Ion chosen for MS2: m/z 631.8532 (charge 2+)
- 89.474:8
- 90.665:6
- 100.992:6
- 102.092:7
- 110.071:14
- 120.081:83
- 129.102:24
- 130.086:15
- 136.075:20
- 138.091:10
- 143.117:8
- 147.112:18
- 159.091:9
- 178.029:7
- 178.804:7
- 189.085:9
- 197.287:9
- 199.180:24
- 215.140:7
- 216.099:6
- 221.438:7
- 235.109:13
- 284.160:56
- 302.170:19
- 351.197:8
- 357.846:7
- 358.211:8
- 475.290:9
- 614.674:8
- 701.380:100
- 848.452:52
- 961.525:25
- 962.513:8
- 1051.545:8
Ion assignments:
- 147.112: y1+ +K
- 475.290: y4+ +VQT
- 701.380: y6+ +PE
- 351.197: y6++
- 848.452: y7+ +F
- 961.525: y8+ +L
- 189.085: b2+ +TS
- 302.170: b3+ +I
- 129.102: y1-H2O+
- 130.086: y1-NH3+
- 358.211: y3-H2O+
- 284.160: b3-H2O+
- 120.081: Imm-F
First choice: TSILFPEVQTK (prob. 0.99)
Chemical formula: C58H95N13O18
Matched intensity: 68%
Backbone bonds with an ion: 6 of 10
Protein: Candidate beta-xylosidase Glycoside hydrolase family 3 (Fjoh_3883, A5FD26)
Position in protein: 637-647
Protein's organism: Flavobacterium johnsoniae

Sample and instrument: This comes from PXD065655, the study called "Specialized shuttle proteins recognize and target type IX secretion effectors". Species: Flavobacterium johnsoniae. Sample conditions: strain: CJ1827 (streptomycin-resistant derivative of ATCC 17061); material: cell lysate; medium: Casitone Yeast Extract (CYE); extract: anti-GFP co-immunoprecipitation after DSSO cross-linking. The proteins were cleaved with trypsin. Which instrument? Q Exactive Plus. Fragments with a clear isotope pattern were recalculated as singly charged ions.